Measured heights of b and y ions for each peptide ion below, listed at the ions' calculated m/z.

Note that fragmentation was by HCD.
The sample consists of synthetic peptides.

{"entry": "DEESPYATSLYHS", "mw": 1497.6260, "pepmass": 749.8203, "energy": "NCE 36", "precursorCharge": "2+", "ms2": [[106.050, 63, "y1"], [243.109, 5654, "y2"], [245.077, 10000, "b2"], [374.119, 2563, "b3"], [406.172, 2310, "y3"], [461.151, 401, "b4"], [519.256, 882, "y4"], [519.748, 372, "y9++"], [558.204, 68, "b5"], [606.288, 1123, "y5"], [707.336, 1243, "y6"], [778.373, 1862, "y7"], [941.436, 848, "y8"], [1038.489, 1187, "y9"], [1125.521, 284, "y10"], [1254.564, 89, "y11"]]}

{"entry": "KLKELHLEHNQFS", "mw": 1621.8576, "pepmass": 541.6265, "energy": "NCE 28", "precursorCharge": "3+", "ms2": [[106.050, 1046, "y1"], [242.186, 287, "b2"], [253.118, 3527, "y2"], [375.237, 899, "b6++"], [431.779, 330, "b7++"], [495.220, 155, "y4"], [499.324, 523, "b4"], [506.236, 122, "y8++"], [562.778, 532, "y9++"], [564.830, 1827, "b9++"], [621.851, 3887, "b10++"], [632.279, 184, "y5"], [685.881, 10000, "b11++"], [691.347, 794, "y11++"], [747.889, 1257, "y12++"], [749.467, 175, "b6"], [759.415, 1027, "b12++"], [761.321, 200, "y6"], [862.551, 155, "b7"], [874.405, 503, "y7"], [991.594, 164, "b8"]]}

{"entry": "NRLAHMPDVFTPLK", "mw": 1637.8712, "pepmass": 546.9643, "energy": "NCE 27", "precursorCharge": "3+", "ms2": [[147.113, 1470, "y1"], [260.197, 206, "y2"], [271.151, 72, "b2"], [296.669, 10000, "b5++"], [352.721, 69, "y6++"], [357.250, 1846, "y3"], [362.190, 3918, "b6++"], [384.235, 70, "b3"], [410.716, 156, "b7++"], [455.272, 1230, "b4"], [458.297, 546, "y4"], [458.761, 8369, "y8++"], [468.229, 1577, "b8++"], [517.764, 1190, "b9++"], [524.281, 1213, "y9++"], [591.298, 966, "b10++"], [592.331, 7202, "b5"], [592.810, 155, "y10++"], [605.366, 886, "y5"], [628.329, 95, "y11++"], [641.822, 1527, "b11++"], [684.871, 76, "y12++"], [690.348, 476, "b12++"], [704.434, 1549, "y6"], [723.372, 4614, "b6"], [746.890, 476, "b13++"], [819.461, 1063, "y7"], [916.514, 7021, "y8"], [935.452, 45, "b8"], [1034.520, 69, "b9"], [1047.554, 337, "y9"], [1181.588, 65, "b10"], [1282.636, 102, "b11"]]}

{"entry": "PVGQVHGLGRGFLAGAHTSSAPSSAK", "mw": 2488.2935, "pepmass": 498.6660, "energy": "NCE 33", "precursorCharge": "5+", "ms2": [[147.113, 10000, "y1"], [197.128, 4014, "b2"], [218.150, 1979, "y2"], [245.137, 1674, "y5++"], [254.150, 1355, "b3"], [305.182, 1194, "y3"], [309.672, 1378, "b6++"], [338.182, 834, "b7++"], [382.208, 2986, "b4"], [481.277, 1925, "b5"], [482.937, 1332, "b15+++"], [486.741, 1059, "y10++"], [489.267, 8125, "y5"], [506.616, 1969, "b16+++"], [560.304, 2158, "y6"], [586.289, 1396, "y13++"], [603.331, 2170, "b12++"], [618.336, 1176, "b6"], [624.662, 1414, "y20+++"], [647.336, 4104, "y7"], [670.349, 2771, "y21+++"], [675.357, 1851, "b7"], [723.902, 2385, "b15++"], [734.368, 5044, "y8"], [759.420, 1372, "b16++"], [835.416, 2279, "y9"]]}

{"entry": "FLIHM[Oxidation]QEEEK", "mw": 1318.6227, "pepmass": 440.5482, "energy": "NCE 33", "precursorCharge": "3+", "ms2": [[147.113, 5264, "y1"], [261.160, 1407, "b2"], [276.155, 2292, "y2"], [405.198, 686, "y3"], [473.700, 10000, "y7++"], [530.242, 4485, "y8++"], [586.784, 2463, "y9++"], [662.299, 804, "y5"], [809.335, 2864, "y6"], [946.393, 1139, "y7"]]}

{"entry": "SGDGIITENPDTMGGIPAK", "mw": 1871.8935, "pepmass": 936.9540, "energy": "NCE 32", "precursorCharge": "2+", "ms2": [[145.061, 761, "b2"], [147.113, 1533, "y1"], [218.150, 684, "y2"], [260.088, 1072, "b3"], [315.203, 10000, "y3"], [317.109, 5269, "b4"], [428.287, 823, "y4"], [430.193, 4866, "b5"], [485.308, 453, "y5"], [493.752, 630, "y10++"], [542.330, 2207, "y6"], [543.277, 1058, "b6"], [673.370, 640, "y7"], [773.368, 301, "b8"], [774.418, 963, "y8"], [887.411, 548, "b9"], [889.445, 531, "y9"], [986.498, 7012, "y10"], [1100.541, 3052, "y11"], [1229.583, 2319, "y12"], [1330.631, 5981, "y13"], [1443.715, 3628, "y14"]]}

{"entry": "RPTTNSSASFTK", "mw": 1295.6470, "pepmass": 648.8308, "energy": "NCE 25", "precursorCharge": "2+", "ms2": [[147.113, 1980, "y1"], [248.160, 2856, "y2"], [254.161, 199, "b2"], [395.229, 743, "y3"], [408.204, 253, "b8++"], [451.720, 409, "b9++"], [482.261, 754, "y4"], [575.778, 1227, "b11++"], [640.330, 10000, "y6"], [744.363, 291, "b7"], [815.401, 1082, "b8"], [902.433, 1840, "b9"], [1049.501, 2947, "b10"], [1140.553, 899, "y11"], [1150.549, 2310, "b11"]]}

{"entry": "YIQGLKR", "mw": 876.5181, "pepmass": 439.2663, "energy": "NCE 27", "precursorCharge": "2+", "ms2": [[175.119, 796, "y1"], [277.155, 1667, "b2"], [301.193, 1461, "y5++"], [303.214, 282, "y2"], [357.735, 1731, "y6++"], [405.213, 391, "b3"], [416.298, 250, "y3"], [462.235, 150, "b4"], [473.319, 3503, "y4"], [601.378, 10000, "y5"], [714.462, 776, "y6"]]}

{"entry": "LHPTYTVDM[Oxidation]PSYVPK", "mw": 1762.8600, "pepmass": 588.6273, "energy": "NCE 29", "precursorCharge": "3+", "ms2": [[147.113, 1097, "y1"], [244.166, 8003, "y2"], [251.150, 8027, "b2"], [343.234, 589, "y3"], [345.695, 2186, "y6++"], [357.184, 587, "b6++"], [449.251, 211, "b4"], [464.232, 1196, "b8++"], [506.297, 485, "y4"], [526.260, 228, "y9++"], [537.750, 250, "b9++"], [593.329, 942, "y5"], [612.314, 1205, "b5"], [690.382, 10000, "y6"], [713.362, 2896, "b6"], [812.430, 1281, "b7"], [837.417, 903, "y7"], [927.457, 2803, "b8"], [952.444, 2008, "y8"], [1074.492, 887, "b9"]]}

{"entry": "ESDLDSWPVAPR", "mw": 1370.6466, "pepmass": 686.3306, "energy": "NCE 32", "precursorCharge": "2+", "ms2": [[175.119, 369, "y1"], [217.082, 272, "b2"], [272.172, 1868, "y2"], [332.109, 1097, "b3"], [343.209, 1322, "y3"], [442.277, 418, "y4"], [445.193, 145, "b4"], [539.330, 10000, "y5"], [560.220, 104, "b5"], [647.252, 122, "b6"], [725.409, 2186, "y6"], [812.441, 3735, "y7"], [833.331, 44, "b7"], [927.468, 3967, "y8"], [1040.552, 756, "y9"], [1155.579, 782, "y10"], [1242.611, 72, "y11"]]}

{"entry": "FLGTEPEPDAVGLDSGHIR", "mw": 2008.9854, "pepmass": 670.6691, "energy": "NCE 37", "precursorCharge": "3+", "ms2": [[175.119, 1926, "y1"], [213.135, 134, "y3++"], [261.160, 2386, "b2"], [285.161, 401, "y5++"], [288.203, 644, "y2"], [318.181, 760, "b3"], [342.675, 265, "y6++"], [399.217, 121, "y7++"], [419.229, 300, "b4"], [425.262, 335, "y3"], [427.728, 412, "y8++"], [477.262, 301, "y9++"], [482.283, 717, "y4"], [512.780, 156, "y10++"], [548.271, 493, "b5"], [569.315, 5767, "y5"], [618.820, 2505, "y12++"], [645.324, 86, "b6"], [683.341, 215, "y13++"], [684.342, 4038, "y6"], [731.868, 343, "y14++"], [774.367, 438, "b7"], [797.426, 1328, "y7"], [854.448, 10000, "y8"], [953.516, 2352, "y9"], [986.447, 199, "b9"], [1024.553, 2191, "y10"], [1057.484, 161, "b10"], [1139.580, 932, "y11"], [1156.552, 111, "b11"], [1236.633, 4075, "y12"], [1365.676, 230, "y13"], [1462.729, 554, "y14"]]}

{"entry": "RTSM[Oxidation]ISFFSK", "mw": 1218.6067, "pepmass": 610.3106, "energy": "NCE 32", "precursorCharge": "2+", "ms2": [[147.113, 4880, "y1"], [234.145, 10000, "y2"], [258.156, 84, "b2"], [303.157, 119, "b5++"], [345.188, 377, "b3"], [346.673, 1689, "b6++"], [381.213, 3699, "y3"], [420.208, 278, "b7++"], [492.223, 878, "b4"], [493.742, 196, "b8++"], [528.282, 1032, "y4"], [537.258, 422, "b9++"], [605.308, 1494, "b5"], [615.314, 970, "y5"], [692.340, 2866, "b6"], [728.398, 243, "y6"], [839.408, 6729, "b7"], [962.465, 111, "y8"], [986.476, 4189, "b8"], [1063.513, 126, "y9"], [1073.508, 2126, "b9"]]}